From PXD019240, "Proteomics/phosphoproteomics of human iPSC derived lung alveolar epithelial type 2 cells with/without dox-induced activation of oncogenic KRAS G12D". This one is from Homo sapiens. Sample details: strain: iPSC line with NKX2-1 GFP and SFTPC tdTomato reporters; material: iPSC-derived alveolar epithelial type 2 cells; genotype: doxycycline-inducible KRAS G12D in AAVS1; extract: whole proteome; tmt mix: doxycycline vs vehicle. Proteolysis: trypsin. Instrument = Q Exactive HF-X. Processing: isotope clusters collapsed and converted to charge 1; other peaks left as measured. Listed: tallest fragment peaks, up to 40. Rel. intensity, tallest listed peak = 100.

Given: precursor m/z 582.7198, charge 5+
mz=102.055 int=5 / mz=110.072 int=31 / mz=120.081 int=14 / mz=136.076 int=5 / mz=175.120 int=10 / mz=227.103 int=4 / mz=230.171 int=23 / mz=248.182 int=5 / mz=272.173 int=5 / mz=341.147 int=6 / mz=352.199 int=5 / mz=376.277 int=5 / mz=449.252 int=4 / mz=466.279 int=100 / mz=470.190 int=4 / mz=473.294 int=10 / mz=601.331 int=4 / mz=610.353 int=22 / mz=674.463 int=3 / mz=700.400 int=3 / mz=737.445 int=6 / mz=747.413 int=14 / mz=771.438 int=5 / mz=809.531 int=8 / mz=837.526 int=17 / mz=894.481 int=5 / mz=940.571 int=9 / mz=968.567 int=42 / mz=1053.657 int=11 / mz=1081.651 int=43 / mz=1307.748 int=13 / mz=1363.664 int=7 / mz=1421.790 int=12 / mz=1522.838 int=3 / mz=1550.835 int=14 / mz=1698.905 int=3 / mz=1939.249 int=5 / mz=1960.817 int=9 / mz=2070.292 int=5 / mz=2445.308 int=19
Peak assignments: {"y1 +R": 175.120, "y2 +P": 272.173, "y4 +PP": 466.279, "b2 +[TMT6plex]-K[TMT6plex]S": 674.463, "b3 +Y": 837.526, "b4 +M": 968.567, "b5 +I": 1081.651, "b7 +PE": 1307.748, "b8 +N": 1421.790, "b9 +E": 1550.835, "y3-NH3": 352.199, "y4-NH3": 449.252, "a3": 809.531, "a4": 940.571, "a5": 1053.657, "a9": 1522.838, "internal PE": 227.103, "internal PEN": 341.147, "internal PENE": 470.190, "internal K[TMT6plex]D": 473.294, "internal HK[TMT6plex]D": 610.353, "internal HHK[TMT6plex]D": 747.413, "immonium E": 102.055, "immonium H": 110.072, "immonium F": 120.081, "immonium Y": 136.076, "cleaved tag": 230.171}
Interpretation: [TMT6plex]-K[TMT6plex]SYMIPENEFHHK[TMT6plex]DPPPR
Chance of being right: 0.99
Mods: a TMT 6/10/11-plex tag on the N-terminus, a TMT 6/10/11-plex tag on K1 and a TMT 6/10/11-plex tag on K13
Formula: C124[13C]12H208N31[15N]3O34S
Backbone bonds with an ion: 10 of 17
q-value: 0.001
From protein: THO complex subunit 2 (THOC2, Q8NI27)
Location: 1177-1194
Measured neutral mass: 2908.563 Da
Order not fixed by the main ion series: K1-S2, P6-E7, F10-D14